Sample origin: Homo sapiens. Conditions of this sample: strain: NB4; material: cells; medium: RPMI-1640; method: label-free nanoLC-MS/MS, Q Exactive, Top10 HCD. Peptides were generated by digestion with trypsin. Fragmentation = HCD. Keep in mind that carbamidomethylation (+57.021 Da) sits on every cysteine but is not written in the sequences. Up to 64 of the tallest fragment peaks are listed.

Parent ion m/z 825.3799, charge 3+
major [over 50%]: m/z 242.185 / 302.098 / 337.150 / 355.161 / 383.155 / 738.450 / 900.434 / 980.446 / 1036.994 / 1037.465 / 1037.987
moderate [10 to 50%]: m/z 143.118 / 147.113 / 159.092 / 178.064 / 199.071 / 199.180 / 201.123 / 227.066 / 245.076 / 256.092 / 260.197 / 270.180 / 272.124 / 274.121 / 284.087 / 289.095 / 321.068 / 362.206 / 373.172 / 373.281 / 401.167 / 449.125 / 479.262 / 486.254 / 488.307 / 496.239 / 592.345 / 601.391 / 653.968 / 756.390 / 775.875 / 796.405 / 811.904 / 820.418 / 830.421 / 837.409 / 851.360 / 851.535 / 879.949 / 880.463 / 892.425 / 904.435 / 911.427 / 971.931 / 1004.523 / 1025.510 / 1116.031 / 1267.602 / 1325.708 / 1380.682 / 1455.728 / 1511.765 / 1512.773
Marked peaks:
147.11: y1 +K
260.20: y2 +I
373.28: y3 +L
488.31: y4 +D
601.39: y5 +L
738.45: y6 +H
851.54: y7 +L
1325.71: y10 +CQW
1511.77: y12 +GE
756.39: y12^2+
820.42: y13^2+ +Q
900.43: y14^2+ +C
980.45: y15^2+ +C
1036.99: y16^2+ +L
245.08: b2 +ED
302.10: b3 +G
401.17: b4 +V
242.19: y2-H2O
811.90: y13-NH3^2+
971.93: y15-NH3^2+
227.07: b2-H2O
284.09: b3-H2O
383.16: b4-H2O
496.24: b5-H2O
373.17: a4
270.18: internal GVL
272.12: internal DGV
274.12: internal LC
289.10: internal CQ
321.07: internal CC
449.13: internal CCQ
479.26: internal LHLD
159.09: W immonium
1512.77: y12 13C
Suggested sequence: EDGVLCCQGECQWLHLDLIK with an M+1 precursor (prob. 90%)
Molecular formula: C105H165N29O34S3; Share of listed intensity explained: 59%; Source protein: Spermidine synthase (SRM, P19623); Position in protein: 199-218; Residues the ladder does not order: E1-D2, G9-E10, C11-W13